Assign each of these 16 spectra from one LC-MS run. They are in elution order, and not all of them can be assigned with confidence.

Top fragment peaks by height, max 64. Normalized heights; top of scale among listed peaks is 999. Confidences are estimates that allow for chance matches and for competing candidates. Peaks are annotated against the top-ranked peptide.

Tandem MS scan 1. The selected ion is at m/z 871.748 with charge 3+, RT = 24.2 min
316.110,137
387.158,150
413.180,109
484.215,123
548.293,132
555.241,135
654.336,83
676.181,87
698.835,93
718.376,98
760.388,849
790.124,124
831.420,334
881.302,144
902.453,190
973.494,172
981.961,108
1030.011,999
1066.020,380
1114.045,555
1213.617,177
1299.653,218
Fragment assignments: y6 = 548.293 | y8 +PD = 760.388 | y9 +A = 831.420 | y10 +A = 902.453 | y11 +A = 973.494 | y15 = 1299.653 | y23²⁺ = 1030.011 | y25²⁺ +PA = 1114.045 | b4 = 387.158 | b6 +PA = 555.241 | y16-H2O²⁺ = 698.835
Top hit: AAEDPAPASSSSKDSPAAAAAPDGATATK (0.90)
Bond coverage: 8 of 28

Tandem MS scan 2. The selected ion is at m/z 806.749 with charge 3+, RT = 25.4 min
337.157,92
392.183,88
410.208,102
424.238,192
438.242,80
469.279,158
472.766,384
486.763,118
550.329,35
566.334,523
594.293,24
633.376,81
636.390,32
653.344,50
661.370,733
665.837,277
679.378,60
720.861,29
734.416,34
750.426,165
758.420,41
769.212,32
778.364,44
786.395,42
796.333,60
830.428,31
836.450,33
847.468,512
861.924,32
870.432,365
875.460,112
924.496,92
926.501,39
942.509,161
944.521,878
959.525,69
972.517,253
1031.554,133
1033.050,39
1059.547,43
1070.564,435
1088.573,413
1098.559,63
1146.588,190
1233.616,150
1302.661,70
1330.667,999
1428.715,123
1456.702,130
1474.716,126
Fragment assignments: y4 = 469.279 | y5 +P = 566.334 | y7 +PS = 750.426 | y8 +P = 847.468 | y8²⁺ = 424.238 | y9 +P = 944.521 | y9²⁺ = 472.766 | y10 +S = 1031.554 | y11 +S[+27.9949] = 1146.588 | y12 +S = 1233.616 | y13 +P = 1330.667 | y13²⁺ = 665.837 | y17²⁺ = 870.432 | b6 = 679.378 | b10 = 1088.573 | b14 = 1474.716 | b15²⁺ +P = 786.395 | y9-H2O = 926.501 | y14-H2O²⁺ = 720.861 | y17-NH3²⁺ = 861.924 | b3-H2O = 337.157 | b6-H2O = 661.370 | b7-H2O = 758.420 | b9-H2O = 942.509 | b10-H2O = 1070.564 | b14-H2O = 1456.702 | internal PPSQ = 410.208 | internal PPSQPS = 594.293
Top hit: EPQKPVPPSQPSS[+27.9949]SPPPSPPPQK (0.30); EPQKPVPPSQPSSS[+27.9949]PPPSPPPQK (0.10)

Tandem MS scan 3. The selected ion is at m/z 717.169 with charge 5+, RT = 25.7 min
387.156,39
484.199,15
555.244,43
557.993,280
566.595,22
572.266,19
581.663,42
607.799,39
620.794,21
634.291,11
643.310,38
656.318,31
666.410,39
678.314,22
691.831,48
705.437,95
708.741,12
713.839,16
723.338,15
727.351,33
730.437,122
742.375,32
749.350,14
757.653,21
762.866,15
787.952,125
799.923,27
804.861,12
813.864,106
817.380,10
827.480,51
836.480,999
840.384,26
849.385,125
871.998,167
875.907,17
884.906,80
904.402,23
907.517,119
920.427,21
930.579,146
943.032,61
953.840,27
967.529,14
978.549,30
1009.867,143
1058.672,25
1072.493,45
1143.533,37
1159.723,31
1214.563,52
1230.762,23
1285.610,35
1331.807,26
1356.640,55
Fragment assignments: y7 = 705.437 | y9 +PK = 930.579 | y10 +K = 1058.672 | y11 +T = 1159.723 | y12 +A = 1230.762 | y13 +T = 1331.807 | y13²⁺ = 666.410 | y15²⁺ +GA = 730.437 | y16²⁺ +D = 787.952 | y17²⁺ +P = 836.480 | y17³⁺ = 557.993 | y18²⁺ +A = 871.998 | y18³⁺ = 581.663 | y19²⁺ +A = 907.517 | y20²⁺ +A = 943.032 | y21²⁺ +A = 978.549 | y23³⁺ +PA = 708.741 | y30³⁺ = 953.840 | y32³⁺ +PA = 1009.867 | b4 = 387.156 | b5 +P = 484.199 | b6 +A = 555.244 | b8 +PA = 723.338 | b17²⁺ = 813.864 | b18²⁺ +A = 849.385 | b19²⁺ +A = 884.906 | b20²⁺ +A = 920.427 | y17-H2O²⁺ = 827.480 | b7-H2O = 634.291 | b17-H2O²⁺ = 804.861 | b18-H2O²⁺ = 840.384 | b19-H2O²⁺ = 875.907
Top hit: AAEDPAPASSSSK[+57.0215]DSPAAAAAPDGATATKPKPPPIGPK (0.30)

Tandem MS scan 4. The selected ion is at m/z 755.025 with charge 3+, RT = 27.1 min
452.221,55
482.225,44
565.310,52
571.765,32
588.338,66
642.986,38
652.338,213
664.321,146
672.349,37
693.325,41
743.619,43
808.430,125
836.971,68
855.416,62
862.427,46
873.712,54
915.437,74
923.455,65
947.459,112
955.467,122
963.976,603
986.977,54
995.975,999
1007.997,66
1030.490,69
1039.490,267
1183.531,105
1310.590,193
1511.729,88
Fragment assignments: y4 = 452.221 | y5 +L = 565.310 | y6 +S = 652.338 | y8 +GV = 808.430 | y9 +D = 923.455 | y12 +EEE = 1310.590 | y19²⁺ = 947.459 | y20²⁺ +P = 995.975 | y20³⁺ = 664.321 | y21²⁺ +S = 1039.490 | y6-CH4SO = 588.338 | y20-CH4SO²⁺ = 963.976 | y20-H2O²⁺ = 986.977 | y21-H2O²⁺ = 1030.490
Top hit: NASPGNGGVKAEEEDGVSLGTM[+15.9949]K (0.90)
Bond coverage: 9 of 22
Protein: Uncharacterized protein At2g36145 (At2g36145, Q67XT7)

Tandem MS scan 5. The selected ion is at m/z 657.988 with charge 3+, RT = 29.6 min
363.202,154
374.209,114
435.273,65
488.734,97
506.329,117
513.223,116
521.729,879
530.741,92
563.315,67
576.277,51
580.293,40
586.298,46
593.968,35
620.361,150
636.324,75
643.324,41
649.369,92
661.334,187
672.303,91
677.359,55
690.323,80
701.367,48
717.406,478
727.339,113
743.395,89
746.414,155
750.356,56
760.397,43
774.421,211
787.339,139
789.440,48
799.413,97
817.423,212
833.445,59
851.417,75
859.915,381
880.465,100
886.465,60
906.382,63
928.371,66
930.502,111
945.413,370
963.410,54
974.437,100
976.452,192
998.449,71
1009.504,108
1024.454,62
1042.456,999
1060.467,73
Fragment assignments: none made
Top hit: no reliable match

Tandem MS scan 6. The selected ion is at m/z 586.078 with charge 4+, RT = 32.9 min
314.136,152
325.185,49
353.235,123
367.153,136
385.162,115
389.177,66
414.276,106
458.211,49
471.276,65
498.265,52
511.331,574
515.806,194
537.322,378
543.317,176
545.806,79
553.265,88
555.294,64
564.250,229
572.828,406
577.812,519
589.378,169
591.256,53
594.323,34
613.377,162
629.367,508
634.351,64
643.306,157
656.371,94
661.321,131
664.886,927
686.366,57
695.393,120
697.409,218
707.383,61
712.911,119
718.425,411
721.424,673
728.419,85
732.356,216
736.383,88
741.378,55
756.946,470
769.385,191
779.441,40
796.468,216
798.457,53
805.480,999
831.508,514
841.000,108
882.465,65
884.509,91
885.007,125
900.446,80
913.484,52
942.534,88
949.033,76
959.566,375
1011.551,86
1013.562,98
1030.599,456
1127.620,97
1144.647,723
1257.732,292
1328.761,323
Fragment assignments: y4 = 589.378 | y5 +E = 718.425 | y6 +I = 831.508 | y7 +Q = 959.566 | y8 +A = 1030.599 | y8²⁺ = 515.806 | y9 +N = 1144.647 | y9²⁺ = 572.828 | y10 +L = 1257.732 | y10²⁺ = 629.367 | y11 +A = 1328.761 | y11²⁺ = 664.886 | y12²⁺ +L = 721.424 | y13²⁺ +A = 756.946 | y14²⁺ +P = 805.480 | y14³⁺ = 537.322 | y15²⁺ +A = 841.000 | y16²⁺ +S = 884.509 | y17²⁺ +E = 949.033 | b6 = 661.321 | b7 +A = 732.356 | b9 +PA = 900.446 | y7-NH3 = 942.534 | y7-H2O²⁺ = 471.276 | y8-NH3 = 1013.562 | y9-NH3 = 1127.620 | y11-NH3²⁺ = 656.371 | y12-NH3²⁺ = 712.911 | y14-H2O²⁺ = 796.468 | b6-H2O = 643.306 | internal PES = 314.136 | internal PESAPA = 553.265 | y16²⁺ M+1 = 885.007
Top hit: LYAPESAPALALNAQIEK[+57.0215]TKR (0.40); LYAPESAPALALNAQIEKTK[+57.0215]R (0.30)

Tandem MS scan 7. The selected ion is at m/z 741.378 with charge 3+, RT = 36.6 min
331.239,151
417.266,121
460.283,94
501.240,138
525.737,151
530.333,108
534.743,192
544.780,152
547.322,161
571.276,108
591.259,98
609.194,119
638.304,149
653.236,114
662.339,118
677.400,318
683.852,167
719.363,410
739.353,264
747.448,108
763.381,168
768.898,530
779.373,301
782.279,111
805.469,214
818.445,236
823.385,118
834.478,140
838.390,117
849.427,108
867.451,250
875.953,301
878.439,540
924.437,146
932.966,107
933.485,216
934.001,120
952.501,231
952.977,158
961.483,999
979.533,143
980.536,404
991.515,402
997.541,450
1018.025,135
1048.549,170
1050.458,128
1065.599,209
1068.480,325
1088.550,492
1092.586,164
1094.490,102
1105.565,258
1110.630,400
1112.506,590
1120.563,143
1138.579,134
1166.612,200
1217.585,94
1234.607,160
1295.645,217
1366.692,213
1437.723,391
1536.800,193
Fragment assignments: y5 = 501.240 | y6 +H = 638.304 | y7 +T = 739.353 | y8 +K = 867.451 | y9 +L = 980.536 | y10 +W = 1166.612 | y11 +E = 1295.645 | y12 +A = 1366.692 | y12²⁺ = 683.852 | y13 +A = 1437.723 | y13²⁺ = 719.363 | y14 +V = 1536.800 | y14²⁺ = 768.898 | y15²⁺ +V = 818.445 | y16²⁺ +D = 875.953 | y17²⁺ +N = 932.966 | y18²⁺ +G = 961.483 | y19²⁺ +L = 1018.025 | y8-H2O = 849.427 | y17-NH3²⁺ = 924.437 | y18-NH3²⁺ = 952.977 | b9-NH3 = 838.390
Top hit: DALGNDVVAAEWLKTHGPGDR isolated at M+1 (0.99)
Bond coverage: 15 of 20

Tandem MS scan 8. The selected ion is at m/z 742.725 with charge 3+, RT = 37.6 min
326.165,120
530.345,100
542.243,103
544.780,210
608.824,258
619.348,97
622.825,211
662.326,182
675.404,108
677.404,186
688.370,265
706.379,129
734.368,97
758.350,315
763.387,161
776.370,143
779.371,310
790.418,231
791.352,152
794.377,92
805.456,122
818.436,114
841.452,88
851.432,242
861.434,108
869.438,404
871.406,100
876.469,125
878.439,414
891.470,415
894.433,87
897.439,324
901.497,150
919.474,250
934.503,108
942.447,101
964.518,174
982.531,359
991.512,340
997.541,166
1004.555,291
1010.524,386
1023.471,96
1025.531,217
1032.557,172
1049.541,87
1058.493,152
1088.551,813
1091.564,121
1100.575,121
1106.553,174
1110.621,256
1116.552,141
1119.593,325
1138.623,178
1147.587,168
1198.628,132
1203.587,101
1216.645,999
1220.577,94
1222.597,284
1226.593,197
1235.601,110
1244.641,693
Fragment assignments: none made
Top hit: unidentified

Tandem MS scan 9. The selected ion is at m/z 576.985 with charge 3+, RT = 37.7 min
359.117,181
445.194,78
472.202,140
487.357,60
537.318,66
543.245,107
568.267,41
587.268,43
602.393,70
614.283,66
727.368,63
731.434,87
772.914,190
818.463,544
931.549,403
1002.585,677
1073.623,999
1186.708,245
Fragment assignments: y4 = 487.357 | y5 +D = 602.393 | y6 +E = 731.434 | y7 +S = 818.463 | y8 +L = 931.549 | y9 +A = 1002.585 | y10 +A = 1073.623 | y10²⁺ = 537.318 | y11 +I = 1186.708 | y14²⁺ +DS[+27.9949]Q = 772.914 | b5 = 543.245 | b7 +IA = 727.368 | internal LSED = 445.194 | internal LDS[+27.9949]Q = 472.202
Top hit: ALDS[+27.9949]QIAALSEDIVKK (0.80)

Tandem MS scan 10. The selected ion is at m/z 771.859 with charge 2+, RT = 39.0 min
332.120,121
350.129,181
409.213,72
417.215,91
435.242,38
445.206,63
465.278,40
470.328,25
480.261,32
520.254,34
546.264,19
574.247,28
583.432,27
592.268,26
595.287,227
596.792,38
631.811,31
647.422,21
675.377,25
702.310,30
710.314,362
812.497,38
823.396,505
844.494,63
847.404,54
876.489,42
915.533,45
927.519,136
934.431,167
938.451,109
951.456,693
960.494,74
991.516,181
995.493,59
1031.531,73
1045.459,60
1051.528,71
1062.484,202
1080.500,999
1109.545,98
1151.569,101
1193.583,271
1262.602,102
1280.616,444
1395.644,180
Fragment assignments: y4 = 595.287 | y5 +D = 710.314 | y6 +L = 823.396 | y7 +Q = 951.456 | y8 +E = 1080.500 | y9 +L = 1193.583 | y10 +S = 1280.616 | y11 +D = 1395.644 | b5 = 592.268 | y7-NH3 = 934.431 | y8-H2O = 1062.484 | y10-H2O = 1262.602 | y10-H2O²⁺ = 631.811 | b3-H2O = 332.120 | b4-H2O = 445.206 | b5-H2O = 574.247 | b6-H2O = 702.310
Top hit: FDSLEQLDE[+57.0215]FSR (0.70); FDSLEQLD[+57.0215]EFSR (0.05)

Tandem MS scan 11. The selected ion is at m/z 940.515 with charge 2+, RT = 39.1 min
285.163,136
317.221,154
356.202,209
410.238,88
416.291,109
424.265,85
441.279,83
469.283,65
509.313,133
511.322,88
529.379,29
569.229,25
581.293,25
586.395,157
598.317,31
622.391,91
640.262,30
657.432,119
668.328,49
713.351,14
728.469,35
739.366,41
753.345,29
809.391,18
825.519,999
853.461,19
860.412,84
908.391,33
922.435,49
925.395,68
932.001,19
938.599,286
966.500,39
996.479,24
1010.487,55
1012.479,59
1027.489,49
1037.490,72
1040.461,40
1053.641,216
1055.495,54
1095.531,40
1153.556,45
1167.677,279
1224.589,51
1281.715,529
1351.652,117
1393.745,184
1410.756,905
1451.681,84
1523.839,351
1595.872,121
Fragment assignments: y3 +LGK = 317.221 | y4 +V = 416.291 | y5 +L = 529.379 | y6 +G = 586.395 | y7 +A = 657.432 | y8 +A = 728.469 | y9 +P = 825.519 | y10 +L = 938.599 | y11 +D = 1053.641 | y12 +N = 1167.677 | y13 +N = 1281.715 | y14 +E = 1410.756 | y15 +I = 1523.839 | b7 = 713.351 | b10 +NDL = 1055.495 | b14 = 1351.652 | y14-NH3 = 1393.745 | y17-H2O²⁺ = 853.461 | b6-H2O = 581.293 | b8-H2O = 809.391 | b9-NH3 = 925.395 | b10-H2O = 1037.490 | p-NH3²⁺ = 932.001 | internal PAAGLV = 509.313
Top hit: VGQ[+0.9840]AIENNDLPAAGLVLGK (0.35); VGQAIEN[+0.9840]NDLPAAGLVLGK (0.15)

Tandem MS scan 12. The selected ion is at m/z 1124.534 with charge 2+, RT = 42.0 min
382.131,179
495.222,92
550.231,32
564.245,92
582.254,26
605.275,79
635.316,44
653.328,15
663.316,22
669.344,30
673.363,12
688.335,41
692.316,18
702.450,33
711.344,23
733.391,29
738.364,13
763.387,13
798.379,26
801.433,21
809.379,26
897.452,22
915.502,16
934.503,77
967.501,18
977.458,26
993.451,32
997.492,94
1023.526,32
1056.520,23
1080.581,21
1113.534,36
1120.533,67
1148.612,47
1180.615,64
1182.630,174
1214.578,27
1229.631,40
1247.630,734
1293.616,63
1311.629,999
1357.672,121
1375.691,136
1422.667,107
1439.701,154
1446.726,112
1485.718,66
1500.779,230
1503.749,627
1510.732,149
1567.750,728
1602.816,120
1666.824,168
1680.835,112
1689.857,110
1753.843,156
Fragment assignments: y5 = 669.344 | y6 +E = 798.379 | y7 +V = 897.452 | y9 +DT = 1113.534 | y10 +T = 1214.578 | y11 +P = 1311.629 | y12 +Q = 1439.701 | y13 +A = 1510.732 | y14 +G = 1567.750 | y15 +V = 1666.824 | y16 +S = 1753.843 | b3 +YW[+31.9898]L = 495.222 | b4 +S = 582.254 | b7 +VGA = 809.379 | y8-CH4SO = 934.503 | y11-CH4SO = 1247.630 | y11-H2O = 1293.616 | y12-CH4SO = 1375.691 | y12-NH3 = 1422.667 | y12-H2O²⁺ = 711.344 | y13-CH4SO = 1446.726 | y14-CH4SO = 1503.749 | y15-CH4SO = 1602.816 | y16-CH4SO = 1689.857 | b4-H2O = 564.245 | b5-H2O = 663.316
Top hit: YW[+31.9898]LSVGAQPTDTVESM[+15.9949]LFR (0.85)
Bond coverage: 11 of 18

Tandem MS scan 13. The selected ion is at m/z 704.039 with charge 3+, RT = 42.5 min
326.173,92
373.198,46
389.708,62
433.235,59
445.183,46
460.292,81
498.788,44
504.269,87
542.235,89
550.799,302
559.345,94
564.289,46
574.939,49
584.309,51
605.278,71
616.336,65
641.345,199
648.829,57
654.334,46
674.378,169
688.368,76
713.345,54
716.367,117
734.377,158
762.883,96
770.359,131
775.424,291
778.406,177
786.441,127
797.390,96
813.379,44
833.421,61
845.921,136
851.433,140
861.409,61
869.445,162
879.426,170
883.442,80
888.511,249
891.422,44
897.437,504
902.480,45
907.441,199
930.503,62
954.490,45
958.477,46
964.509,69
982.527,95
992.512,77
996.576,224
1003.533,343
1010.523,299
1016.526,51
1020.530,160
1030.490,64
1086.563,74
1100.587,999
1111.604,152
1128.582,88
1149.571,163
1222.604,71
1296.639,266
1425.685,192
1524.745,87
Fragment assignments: y5 = 559.345 | y6 +D = 674.378 | y7 +T = 775.424 | y8 +L = 888.511 | y9 +D = 1003.533 | y10 +P = 1100.587 | y10²⁺ = 550.799 | b6 = 734.377 | b7 +Y = 897.437 | b8 +L = 1010.523 | b10 +PD = 1222.604 | b6-H2O = 716.367 | b7-H2O = 879.426 | b8-H2O = 992.512 | a7 = 869.445 | a8 = 982.527 | internal LPD = 326.173
Top hit: KFETLS[+27.9949]YLPDLTDVELAK (0.20); KFET[+27.9949]LSYLPDLTDVELAK (0.10); [+27.9949]-KFETLSYLPDLTDVELAK (0.05)

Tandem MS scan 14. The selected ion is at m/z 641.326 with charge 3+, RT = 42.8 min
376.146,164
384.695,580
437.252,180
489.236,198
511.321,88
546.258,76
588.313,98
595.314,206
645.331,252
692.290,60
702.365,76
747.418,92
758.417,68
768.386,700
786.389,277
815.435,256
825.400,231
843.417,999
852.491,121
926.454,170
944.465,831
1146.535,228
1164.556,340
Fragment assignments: y3 +VYR = 437.252 | y5 +W[+15.9949]F = 786.389 | y6 +G = 843.417 | y7 +T = 944.465 | y9 +GY = 1164.556 | b3 +VM[+15.9949]E = 376.146 | b4 +L = 489.236 | b5 +V = 588.313 | b6 +G = 645.331 | b7 +L = 758.417 | b8 +G = 815.435 | y7-H2O = 926.454 | y9-H2O = 1146.535
Top hit: VM[+15.9949]ELVGLGYTGW[+15.9949]FVYR (0.75)

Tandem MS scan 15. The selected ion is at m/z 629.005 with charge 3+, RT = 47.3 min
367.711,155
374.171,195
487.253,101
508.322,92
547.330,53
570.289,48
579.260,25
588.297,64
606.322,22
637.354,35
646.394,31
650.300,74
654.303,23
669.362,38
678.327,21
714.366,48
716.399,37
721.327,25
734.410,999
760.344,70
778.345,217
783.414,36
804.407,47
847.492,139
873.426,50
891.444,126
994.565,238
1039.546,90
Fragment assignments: y4 = 508.322 | y5 +E = 637.354 | y6 +P = 734.410 | y6²⁺ = 367.711 | y7 +I = 847.492 | y8 +F = 994.565 | b5 = 579.260 | b6 +A = 650.300 | b7 +A = 721.327 | b8 +G = 778.345 | b9 +I = 891.444 | y6-H2O = 716.399 | b8-H2O = 760.344 | b9-H2O = 873.426 | internal PEF = 374.171 | internal FIPE = 487.253
Top hit: W[+3.9949]AM[+15.9949]LGAAGIFIPEFLTK (0.85)
Bond coverage: 9 of 16

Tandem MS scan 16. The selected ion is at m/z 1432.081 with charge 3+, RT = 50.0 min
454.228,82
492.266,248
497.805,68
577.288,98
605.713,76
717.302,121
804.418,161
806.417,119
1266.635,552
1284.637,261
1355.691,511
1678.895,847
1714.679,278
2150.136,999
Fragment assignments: y4 = 492.266 | y7 +SNL = 806.417 | y10 +W[+15.9949]YL = 1284.637 | y11 +A = 1355.691 | y14 +PLI = 1678.895 | y19 = 2150.136 | b5 = 577.288 | b7 +VQ = 804.418 | y10-H2O = 1266.635
Top hit: TTFQVVQPINGDPFIGSLETPVTSSPLIAW[+15.9949]YLSNLPGYR (0.35)

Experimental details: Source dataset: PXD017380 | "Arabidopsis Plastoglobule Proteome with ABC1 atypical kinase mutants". The sample analysed here came from Arabidopsis thaliana. Sample conditions: strain: Col-0; time: 2.5 weeks growth; medium: soil, 16 hour photoperiod. Proteolytic enzyme: trypsin. The instrument was Q Exactive.